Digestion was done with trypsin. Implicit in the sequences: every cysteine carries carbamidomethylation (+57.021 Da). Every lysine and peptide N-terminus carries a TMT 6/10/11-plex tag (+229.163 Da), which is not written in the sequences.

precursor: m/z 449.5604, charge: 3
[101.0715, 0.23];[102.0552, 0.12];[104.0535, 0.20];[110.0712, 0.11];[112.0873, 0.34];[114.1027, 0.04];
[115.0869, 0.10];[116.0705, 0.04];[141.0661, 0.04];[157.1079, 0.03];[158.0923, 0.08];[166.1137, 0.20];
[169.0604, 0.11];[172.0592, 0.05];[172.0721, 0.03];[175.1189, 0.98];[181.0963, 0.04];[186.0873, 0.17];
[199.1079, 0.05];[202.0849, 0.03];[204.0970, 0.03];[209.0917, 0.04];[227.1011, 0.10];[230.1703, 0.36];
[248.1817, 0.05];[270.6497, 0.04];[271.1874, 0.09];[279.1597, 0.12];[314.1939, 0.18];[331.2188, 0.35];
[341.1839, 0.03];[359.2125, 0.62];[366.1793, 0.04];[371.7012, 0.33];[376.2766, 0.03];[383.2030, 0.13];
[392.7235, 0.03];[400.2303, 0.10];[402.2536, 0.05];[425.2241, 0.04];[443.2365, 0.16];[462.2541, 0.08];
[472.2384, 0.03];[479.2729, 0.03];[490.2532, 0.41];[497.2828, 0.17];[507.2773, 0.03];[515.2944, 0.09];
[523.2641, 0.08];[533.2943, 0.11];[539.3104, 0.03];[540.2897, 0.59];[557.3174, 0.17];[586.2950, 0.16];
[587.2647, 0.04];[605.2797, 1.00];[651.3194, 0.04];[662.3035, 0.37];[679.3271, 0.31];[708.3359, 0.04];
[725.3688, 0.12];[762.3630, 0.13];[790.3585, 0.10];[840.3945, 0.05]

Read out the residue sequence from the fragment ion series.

For the precursor at m/z 449.5604 in charge state 3+, the neutral mass is 1345.659 Da.

Start at 19.018 (water plus a proton) and follow the y series from the C-terminus:
y1 175.1189: +156.1011 = R
y2 331.2188: +156.0999 = R
y4 557.3174: +226.0986 = a gap, perhaps E + P
From: last y ion; to: whole peptide (MH+); difference: 789.35 = a gap that this step does not resolve

b ions: N-terminus first, starting mass one proton (1.007):
b1 359.2125: +358.2052 = E with the terminal +229.16
b2 490.2532: +131.0407 = M
b3 605.2797: +115.0265 = D
b4 662.3035: +57.0238 = G
b5 790.3585: +128.0550 = Q

These singly charged ions give only part of the sequence: EMDGQ[gap 226.0986]RR.

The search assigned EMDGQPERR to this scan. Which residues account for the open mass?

The gap of 226.0986 is PE, calculated 226.095.
The peptide's calculated mass is 1345.661 Da.

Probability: 99%
Assigned peaks: [(605.2797, "b3"), (175.1189, "y1"), (359.2125, "b1"), (540.2897, "y4-17"), (490.2532, "b2"), (662.3035, "b4"), (230.1703, "tag ion"), (331.2188, "y2"), (112.0873, "immonium R-17"), (371.7012, "y6^2"), (101.0715, "immonium Q"), (166.1137, "y2^2"), (104.0535, "immonium M"), (314.1939, "y2-17"), (557.3174, "y4"), (186.0873, "int(GQ)"), (443.2365, "y3-17"), (762.3630, "a5"), (383.2030, "int(PER)"), (725.3688, "y6-17"), (102.0552, "immonium E"), (279.1597, "y4^2"), (227.1011, "int(PE)"), (790.3585, "b5"), (462.2541, "a2"), (158.0923, "y1-17"), (840.3945, "y7-17"), (199.1079, "int(PE-28)"), (209.0917, "int(PE-18)"), (270.6497, "y4-17^2"), (587.2647, "b3-18"), (157.1079, "y1-18"), (472.2384, "b2-18"), (539.3104, "y4-18")]